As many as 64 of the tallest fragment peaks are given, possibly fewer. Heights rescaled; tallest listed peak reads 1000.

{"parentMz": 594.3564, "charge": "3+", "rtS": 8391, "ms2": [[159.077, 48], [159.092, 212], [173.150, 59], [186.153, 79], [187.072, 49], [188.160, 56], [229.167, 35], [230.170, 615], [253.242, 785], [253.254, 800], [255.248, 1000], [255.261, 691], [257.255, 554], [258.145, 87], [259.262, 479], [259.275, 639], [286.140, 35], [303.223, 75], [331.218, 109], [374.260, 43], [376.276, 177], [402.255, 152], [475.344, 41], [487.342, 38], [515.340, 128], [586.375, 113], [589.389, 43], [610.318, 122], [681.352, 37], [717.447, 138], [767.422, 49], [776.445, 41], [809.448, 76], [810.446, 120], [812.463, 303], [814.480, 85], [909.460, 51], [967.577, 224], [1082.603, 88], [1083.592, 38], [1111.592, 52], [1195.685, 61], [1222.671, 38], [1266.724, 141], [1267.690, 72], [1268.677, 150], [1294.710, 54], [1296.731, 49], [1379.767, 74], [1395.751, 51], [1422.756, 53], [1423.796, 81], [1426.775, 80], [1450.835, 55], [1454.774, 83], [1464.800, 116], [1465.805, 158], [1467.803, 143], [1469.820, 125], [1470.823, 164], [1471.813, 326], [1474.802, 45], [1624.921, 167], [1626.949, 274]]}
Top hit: none found
Precursor neutral mass: 1780.047 Da

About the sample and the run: Sample organism: Mytilus galloprovincialis. The sample: material: oocytes; multiplexed conditions: seawater control, DMSO 1.5 M, ethylene glycol 1.5 M, each cryoprotectant with flash freezing or monitored slow freezing; fraction: 6. Digestion: trypsin. Note that the instrument was LTQ Orbitrap Elite.